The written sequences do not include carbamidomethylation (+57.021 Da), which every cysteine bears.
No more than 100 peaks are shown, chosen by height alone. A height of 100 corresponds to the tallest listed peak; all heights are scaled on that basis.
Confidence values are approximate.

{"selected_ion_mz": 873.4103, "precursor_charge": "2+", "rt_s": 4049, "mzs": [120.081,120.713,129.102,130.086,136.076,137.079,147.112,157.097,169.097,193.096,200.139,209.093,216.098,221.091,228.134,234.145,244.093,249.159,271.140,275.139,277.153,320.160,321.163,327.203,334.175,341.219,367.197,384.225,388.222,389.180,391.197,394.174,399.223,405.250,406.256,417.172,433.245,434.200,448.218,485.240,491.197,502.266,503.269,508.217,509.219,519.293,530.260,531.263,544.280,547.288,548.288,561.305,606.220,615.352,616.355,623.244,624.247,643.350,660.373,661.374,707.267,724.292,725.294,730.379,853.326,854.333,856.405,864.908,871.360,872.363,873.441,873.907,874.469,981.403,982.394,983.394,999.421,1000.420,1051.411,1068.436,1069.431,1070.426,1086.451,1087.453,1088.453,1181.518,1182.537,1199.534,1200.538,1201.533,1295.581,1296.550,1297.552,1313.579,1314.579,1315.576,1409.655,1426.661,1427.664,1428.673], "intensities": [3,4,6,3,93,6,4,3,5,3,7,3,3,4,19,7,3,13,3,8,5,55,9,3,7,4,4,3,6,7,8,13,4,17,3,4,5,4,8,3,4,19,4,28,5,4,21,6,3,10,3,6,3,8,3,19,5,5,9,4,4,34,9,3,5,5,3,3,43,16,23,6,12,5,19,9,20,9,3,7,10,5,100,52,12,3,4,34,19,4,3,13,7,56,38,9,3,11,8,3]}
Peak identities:
mz,ion
147.112,y1+
234.145,y2+
394.174,y3+
508.217,y4+
623.244,y5+
724.292,y6+
871.360,y7+
999.421,y8+
1086.451,y9+
1199.534,y10+
1313.579,y11+
1426.661,y12+
157.097,b2+
320.160,b3+
433.245,b4+
547.288,b5+
660.373,b6+
130.086,y1-NH3+
606.220,y5-NH3+
707.267,y6-NH3+
854.333,y7-NH3+
981.403,y8-H2O+
982.394,y8-NH3+
1068.436,y9-H2O+
1069.431,y9-NH3+
1181.518,y10-H2O+
1296.550,y11-NH3+
530.260,b5-NH3+
643.350,b6-NH3+
730.379,b7-NH3+
129.102,a2+
405.250,a4+
519.293,a5+
193.096,int. GY-CO
200.139,int. IN-CO
216.098,int. SQ
221.091,int. GY
228.134,int. IN
249.159,int. YI-CO
277.153,int. YI
334.175,int. GYI
341.219,int. INL
391.197,int. YIN
448.218,int. GYIN
120.081,F immonium
136.076,Y immonium
137.079,Y immonium M+1
321.163,b3+ M+1
406.256,a4+ M+1
509.219,y4+ M+1
531.263,b5-NH3+ M+1
548.288,b5+ M+1
624.247,y5+ M+1
661.374,b6+ M+1
725.294,y6+ M+1
872.363,y7+ M+1
983.394,y8-NH3+ M+1
1000.420,y8+ M+1
1070.426,y9-NH3+ M+1
1087.453,y9+ M+1
1088.453,y9+ M+2
1200.538,y10+ M+1
1201.533,y10+ M+2
1297.552,y11-NH3+ M+1
1314.579,y11+ M+1
1315.576,y11+ M+2
1427.664,y12+ M+1
1428.673,y12+ M+2
Assignment: VGYINLSQFTDNCSK 99%
PTMs: only the fixed ones
Elemental formula: C75H116N20O26S
Backbone bonds with an ion: 13 of 14
Organism: Segatella baroniae
Measured neutral mass: 1744.806 Da

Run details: The sample was taken from Segatella baroniae B14. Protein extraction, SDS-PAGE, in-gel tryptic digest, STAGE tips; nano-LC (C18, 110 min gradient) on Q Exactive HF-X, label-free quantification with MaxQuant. Proteolysis was carried out with trypsin. Fragmentation type: HCD.